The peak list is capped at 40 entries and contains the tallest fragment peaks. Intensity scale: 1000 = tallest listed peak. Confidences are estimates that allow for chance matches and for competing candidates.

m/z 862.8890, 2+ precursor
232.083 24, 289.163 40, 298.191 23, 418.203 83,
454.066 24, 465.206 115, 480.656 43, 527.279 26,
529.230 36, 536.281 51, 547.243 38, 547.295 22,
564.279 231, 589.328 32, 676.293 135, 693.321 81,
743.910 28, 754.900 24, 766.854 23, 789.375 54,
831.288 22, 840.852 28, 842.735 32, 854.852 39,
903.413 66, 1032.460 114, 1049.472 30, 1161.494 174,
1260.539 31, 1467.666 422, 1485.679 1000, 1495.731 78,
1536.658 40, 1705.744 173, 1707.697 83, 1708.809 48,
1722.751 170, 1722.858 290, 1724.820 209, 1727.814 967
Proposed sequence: (pyro)-QQPQVEENLEEENR
Match probability: 99%
Other candidates: -
Formula: C70H109N21O30
Calculated mass: 1723.7649 Da
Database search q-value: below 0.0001
Species: Bos taurus
Explained peaks:
232.083 24 (?), 289.163 40 (y2), 298.191 23 (?), 418.203 83 (y3),
454.066 24 (?), 465.206 115 (b4), 480.656 43 (?), 527.279 26 (?),
529.230 36 (y4-H2O), 536.281 51 (a5), 547.243 38 (y4), 547.295 22 (?),
564.279 231 (b5), 589.328 32 (?), 676.293 135 (y5), 693.321 81 (b6),
743.910 28 (?), 754.900 24 (?), 766.854 23 (?), 789.375 54 (y6),
831.288 22 (?), 840.852 28 (?), 842.735 32 (?), 854.852 39 (?),
903.413 66 (y7), 1032.460 114 (y8), 1049.472 30 (b9), 1161.494 174 (y9),
1260.539 31 (?), 1467.666 422 (y12-H2O), 1485.679 1000 (y12), 1495.731 78 (?),
1536.658 40 (?), 1705.744 173 (?), 1707.697 83 (?), 1708.809 48 (?),
1722.751 170 (?), 1722.858 290 (?), 1724.820 209 (?), 1727.814 967 (?)

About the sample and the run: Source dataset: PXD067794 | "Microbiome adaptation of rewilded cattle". The sample was taken from Bos taurus. Recorded for this sample: material: feces; setting: rewilded free-ranging herd, forest and coastal foraging; extract: microbial cell protein, in-gel tryptic digest. The enzyme used for digestion was trypsin. Mass spectrometer: timsTOF Pro.